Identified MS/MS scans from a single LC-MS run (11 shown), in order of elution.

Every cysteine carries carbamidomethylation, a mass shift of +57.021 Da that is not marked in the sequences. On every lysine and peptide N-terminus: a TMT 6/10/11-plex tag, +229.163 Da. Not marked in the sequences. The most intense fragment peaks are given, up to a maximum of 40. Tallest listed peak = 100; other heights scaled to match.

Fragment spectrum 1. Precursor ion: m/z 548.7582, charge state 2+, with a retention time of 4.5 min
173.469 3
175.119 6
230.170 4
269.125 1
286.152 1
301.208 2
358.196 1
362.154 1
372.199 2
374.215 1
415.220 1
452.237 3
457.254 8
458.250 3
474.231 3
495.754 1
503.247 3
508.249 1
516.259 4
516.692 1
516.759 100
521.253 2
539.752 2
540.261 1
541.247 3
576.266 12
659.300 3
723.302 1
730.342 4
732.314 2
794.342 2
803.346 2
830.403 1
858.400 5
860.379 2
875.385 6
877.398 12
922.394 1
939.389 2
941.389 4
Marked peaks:
516.759: precursor-CH4SO²⁺
576.266: b3
457.254: y4-CH4SO
175.119: y1
858.400: b6-CH4SO
730.342: b5-CH4SO
230.170: whole tag
659.300: b4-CH4SO
521.253: y4
732.314: y6-CH4SO
539.752: precursor-H2O²⁺
794.342: b5
301.208: b1
922.394: b6
374.215: y3
723.302: b4
286.152: y2-NH3
Match: ACDM[+15.9949]AQR
Posterior probability: 90%
Modified residues: oxidation on M4 | Error: +1.3 ppm | Matched intensity: 72% | Bond coverage: 5 of 6 | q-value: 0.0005

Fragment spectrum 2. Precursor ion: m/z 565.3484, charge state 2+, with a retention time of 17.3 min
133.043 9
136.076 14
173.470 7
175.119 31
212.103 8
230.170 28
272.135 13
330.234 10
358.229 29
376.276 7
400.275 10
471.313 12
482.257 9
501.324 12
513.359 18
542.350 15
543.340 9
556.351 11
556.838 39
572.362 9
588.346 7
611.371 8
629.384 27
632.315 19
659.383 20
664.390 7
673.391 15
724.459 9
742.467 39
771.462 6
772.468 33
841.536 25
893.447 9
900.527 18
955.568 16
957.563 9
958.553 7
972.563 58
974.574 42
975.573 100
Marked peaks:
556.838: precursor-NH3²⁺
742.467: b5
772.468: y7
175.119: y1
358.229: b1
230.170: whole tag
629.384: b4
841.536: b6
659.383: y6
542.350: b3
272.135: y2-NH3
471.313: b2
330.234: a1
724.459: b5-H2O
611.371: b4-H2O
588.346: y5
Match: QIASLVNR
Posterior probability: 99%
Modified residues: only the fixed ones | Error: +0.4 ppm | Matched intensity: 45% | Bond coverage: 7 of 7 | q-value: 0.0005

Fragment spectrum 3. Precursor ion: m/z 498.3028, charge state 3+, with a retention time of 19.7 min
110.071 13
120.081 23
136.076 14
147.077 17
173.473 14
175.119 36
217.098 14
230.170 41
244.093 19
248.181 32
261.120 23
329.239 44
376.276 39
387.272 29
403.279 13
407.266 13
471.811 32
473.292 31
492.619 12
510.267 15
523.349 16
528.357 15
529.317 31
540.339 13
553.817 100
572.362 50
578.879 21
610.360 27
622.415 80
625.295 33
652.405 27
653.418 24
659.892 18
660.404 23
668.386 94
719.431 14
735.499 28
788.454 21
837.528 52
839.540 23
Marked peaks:
553.817: b5²⁺
230.170: whole tag
175.119: y1
387.272: y3
610.360: b6²⁺
120.081: Imm-F
659.892: b7²⁺
Match: KQFEDLVR
Posterior probability: 85%
Modified residues: only the fixed ones | Error: +3.4 ppm | Matched intensity: 23% | Bond coverage: 3 of 7 | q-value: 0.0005

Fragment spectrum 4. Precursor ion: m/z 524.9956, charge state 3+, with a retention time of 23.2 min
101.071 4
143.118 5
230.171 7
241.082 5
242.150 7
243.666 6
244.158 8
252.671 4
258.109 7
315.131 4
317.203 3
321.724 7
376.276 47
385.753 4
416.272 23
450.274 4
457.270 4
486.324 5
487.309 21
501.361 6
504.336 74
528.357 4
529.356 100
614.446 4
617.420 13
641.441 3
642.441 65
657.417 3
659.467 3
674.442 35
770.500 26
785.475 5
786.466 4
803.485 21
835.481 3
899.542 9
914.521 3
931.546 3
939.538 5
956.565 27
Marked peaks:
529.356: b3
504.336: y2
642.441: b4
376.276: y1
674.442: y4
956.565: b7
770.500: b5
416.272: b2
803.485: y5
487.309: y2-NH3
617.420: y3
899.542: b6
244.158: y2-NH3²⁺
258.109: int(QE)
230.171: whole tag
242.150: int(IQ)
501.361: a3
486.324: y2-H2O
785.475: y5-H2O
939.538: b7-NH3
252.671: y2²⁺
101.071: Imm-Q
315.131: int(QEG)
614.446: a4
457.270: y6-H2O²⁺
914.521: y6-NH3
657.417: y4-NH3
317.203: b1
931.546: y6
Match: SVIIQEGLQK
Posterior probability: 99%
Modified residues: only the fixed ones | Error: -0.2 ppm | Matched intensity: 92% | Bond coverage: 9 of 9 | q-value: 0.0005

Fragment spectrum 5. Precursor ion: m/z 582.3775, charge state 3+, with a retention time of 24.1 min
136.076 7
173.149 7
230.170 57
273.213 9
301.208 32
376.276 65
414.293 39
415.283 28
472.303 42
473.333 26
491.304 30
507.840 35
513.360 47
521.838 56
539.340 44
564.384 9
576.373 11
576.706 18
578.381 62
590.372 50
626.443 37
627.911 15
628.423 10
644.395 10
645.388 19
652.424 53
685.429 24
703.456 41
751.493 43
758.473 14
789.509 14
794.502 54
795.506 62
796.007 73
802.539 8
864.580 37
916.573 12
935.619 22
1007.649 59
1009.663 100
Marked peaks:
376.276: y1
578.381: b6²⁺
230.170: whole tag
521.838: b5²⁺
590.372: y3
472.303: b4²⁺
703.456: y4
491.304: y2
415.283: b3²⁺
685.429: b8²⁺
576.706: precursor-NH3³⁺
627.911: b7²⁺
916.573: y6
576.373: precursor-H2O³⁺
Match: KLENVLVDK
Posterior probability: 99%
Modified residues: only the fixed ones | Error: +2.3 ppm | Matched intensity: 37% | Bond coverage: 6 of 8 | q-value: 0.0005

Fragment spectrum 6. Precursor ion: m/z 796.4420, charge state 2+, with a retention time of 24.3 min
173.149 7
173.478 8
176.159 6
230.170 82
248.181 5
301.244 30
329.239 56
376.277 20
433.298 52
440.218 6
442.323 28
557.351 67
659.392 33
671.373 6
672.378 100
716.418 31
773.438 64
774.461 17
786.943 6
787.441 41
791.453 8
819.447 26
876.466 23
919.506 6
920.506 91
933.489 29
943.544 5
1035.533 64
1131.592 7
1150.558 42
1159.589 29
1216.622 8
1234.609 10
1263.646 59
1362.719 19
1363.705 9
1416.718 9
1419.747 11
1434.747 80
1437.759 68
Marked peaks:
672.378: b4
920.506: y7
230.170: whole tag
557.351: b3
773.438: y6
1035.533: y8
1263.646: y10
329.239: b1
433.298: y2
1150.558: y9
787.441: precursor-H2O²⁺
659.392: y4
716.418: y5
301.244: a1
933.489: b7
1159.589: b9
442.323: b2
819.447: b5
876.466: b6
376.277: y1
791.453: a5
1131.592: a9
Match: VLDDFGGPEGK
Posterior probability: 99%
Modified residues: only the fixed ones | Error: +2.2 ppm | Matched intensity: 77% | Bond coverage: 9 of 10 | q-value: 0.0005

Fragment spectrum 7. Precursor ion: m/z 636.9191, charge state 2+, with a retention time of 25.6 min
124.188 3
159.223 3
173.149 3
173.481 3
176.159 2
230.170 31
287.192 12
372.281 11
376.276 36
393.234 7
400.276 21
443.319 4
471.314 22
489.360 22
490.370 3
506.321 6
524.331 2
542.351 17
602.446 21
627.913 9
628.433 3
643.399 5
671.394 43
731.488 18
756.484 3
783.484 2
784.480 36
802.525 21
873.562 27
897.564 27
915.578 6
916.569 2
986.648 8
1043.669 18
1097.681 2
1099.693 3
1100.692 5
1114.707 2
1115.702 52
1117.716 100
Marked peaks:
671.394: b5
784.480: b6
376.276: y1
230.170: whole tag
897.564: b7
873.562: y6
489.360: y2
471.314: b3
802.525: y5
400.276: b2
602.446: y3
731.488: y4
542.351: b4
287.192: b1
372.281: a2
627.913: precursor-H2O²⁺
986.648: y7
643.399: a5
443.319: a3
756.484: a6
Match: GLAAEIIK
Posterior probability: 99%
Modified residues: only the fixed ones | Error: +1.4 ppm | Matched intensity: 63% | Bond coverage: 7 of 7 | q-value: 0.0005

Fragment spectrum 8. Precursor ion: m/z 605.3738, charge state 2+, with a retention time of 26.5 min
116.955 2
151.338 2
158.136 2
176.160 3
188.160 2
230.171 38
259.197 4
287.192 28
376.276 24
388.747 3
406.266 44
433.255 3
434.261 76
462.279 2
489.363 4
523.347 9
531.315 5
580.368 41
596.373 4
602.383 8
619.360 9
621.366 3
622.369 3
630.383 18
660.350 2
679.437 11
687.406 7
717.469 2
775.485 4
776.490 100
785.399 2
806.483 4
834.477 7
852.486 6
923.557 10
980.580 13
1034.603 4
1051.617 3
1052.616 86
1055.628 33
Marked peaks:
776.490: y5
434.261: b2
406.266: a2
580.368: y3
230.171: whole tag
287.192: b1
376.276: y1
630.383: b4
679.437: y4
923.557: y6
523.347: y2
687.406: b5
834.477: b6
531.315: b3
596.373: precursor-H2O²⁺
259.197: a1
806.483: a6
388.747: y5²⁺
462.279: y6²⁺
Match: GFPVGFK
Posterior probability: 99%
Modified residues: only the fixed ones | Error: +0.6 ppm | Matched intensity: 69% | Bond coverage: 6 of 6 | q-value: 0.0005

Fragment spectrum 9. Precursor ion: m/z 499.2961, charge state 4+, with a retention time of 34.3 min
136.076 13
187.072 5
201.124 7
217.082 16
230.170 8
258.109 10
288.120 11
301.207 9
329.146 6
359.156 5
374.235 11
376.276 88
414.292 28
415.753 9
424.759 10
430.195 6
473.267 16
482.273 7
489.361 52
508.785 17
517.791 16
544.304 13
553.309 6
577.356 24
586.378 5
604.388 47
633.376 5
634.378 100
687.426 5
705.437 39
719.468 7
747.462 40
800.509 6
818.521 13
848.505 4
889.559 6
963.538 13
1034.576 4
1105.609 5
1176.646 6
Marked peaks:
634.378: b4
376.276: y1
489.361: y2
604.388: y3
747.462: b5
705.437: y4
414.292: b2
577.356: b3
217.082: int(TD)
963.538: b7
818.521: y5
136.076: Imm-Y
288.120: int(TDA)
258.109: int(DAA)
301.207: b1
230.170: whole tag
719.468: a5
889.559: y6
329.146: int(DAAA)
1176.646: b10
800.509: y5-H2O
359.156: int(TDAA)
187.072: int(DA)
687.426: y4-H2O
1105.609: b9
586.378: y3-H2O
1034.576: b8
848.505: b6
Match: ALYGLTDAAALTDLK
Posterior probability: 99%
Modified residues: only the fixed ones | Error: +2.6 ppm | Matched intensity: 82% | Bond coverage: 14 of 14 | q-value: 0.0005

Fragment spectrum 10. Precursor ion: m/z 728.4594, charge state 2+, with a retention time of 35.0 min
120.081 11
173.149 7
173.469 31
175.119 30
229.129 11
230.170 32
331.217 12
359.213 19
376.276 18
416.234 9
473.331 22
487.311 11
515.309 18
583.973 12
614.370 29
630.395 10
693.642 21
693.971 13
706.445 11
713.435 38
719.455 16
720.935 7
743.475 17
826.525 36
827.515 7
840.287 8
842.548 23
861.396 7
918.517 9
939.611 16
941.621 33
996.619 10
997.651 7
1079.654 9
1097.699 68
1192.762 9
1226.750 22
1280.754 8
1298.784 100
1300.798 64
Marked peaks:
1097.699: b9
713.435: b5
826.525: b6
941.621: y9
230.170: whole tag
175.119: y1
614.370: b4
842.548: y8
359.213: b1
515.309: b3
743.475: y7
939.611: b7
719.455: precursor-H2O²⁺
331.217: a1
487.311: a3
229.129: y2-NH3
630.395: y6
996.619: b8
1079.654: b9-H2O
1192.762: b10-H2O
416.234: b2
Match: EGVVVLLGTIAR
Posterior probability: 99%
Modified residues: only the fixed ones | Error: +1.3 ppm | Matched intensity: 54% | Bond coverage: 10 of 11 | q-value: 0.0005

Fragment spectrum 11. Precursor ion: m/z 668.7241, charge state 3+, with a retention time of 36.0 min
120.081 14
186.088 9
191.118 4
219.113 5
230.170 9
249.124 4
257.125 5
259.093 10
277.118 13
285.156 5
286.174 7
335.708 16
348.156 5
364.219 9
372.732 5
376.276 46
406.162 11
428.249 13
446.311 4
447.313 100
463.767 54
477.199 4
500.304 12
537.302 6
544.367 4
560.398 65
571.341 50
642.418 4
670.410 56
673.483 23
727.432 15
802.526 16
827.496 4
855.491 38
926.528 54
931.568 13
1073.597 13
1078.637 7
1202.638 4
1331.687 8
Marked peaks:
447.313: y2
560.398: y3
670.410: b5
926.528: b8
571.341: b4
376.276: y1
855.491: b7
673.483: y4
802.526: y5
727.432: b6
120.081: Imm-F
931.568: y6
277.118: int(FE)
1073.597: b9
500.304: b3
406.162: int(FEE)
259.093: int(EE)
230.170: whole tag
186.088: int(GQ)
1331.687: b11
1078.637: y7
219.113: int(AF)
348.156: int(AFE)
285.156: int(NVA)
257.125: int(GQA)
827.496: a7
1202.638: b10
191.118: int(AF-CO)
477.199: int(AFEE)
249.124: int(FE-CO)
642.418: a5
Match: GNVAVGQAFEELLAK
Posterior probability: 99%
Modified residues: only the fixed ones | Error: +2.4 ppm | Matched intensity: 84% | Bond coverage: 12 of 14 | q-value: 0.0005

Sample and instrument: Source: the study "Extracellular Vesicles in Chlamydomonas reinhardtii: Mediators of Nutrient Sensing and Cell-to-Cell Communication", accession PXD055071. The material is from Chlamydomonas reinhardtii. Sample conditions: material: extracellular vesicles from culture medium. Proteins were subjected to digestion with trypsin. Acquisition details: instrument Orbitrap Fusion, fragmentation HCD.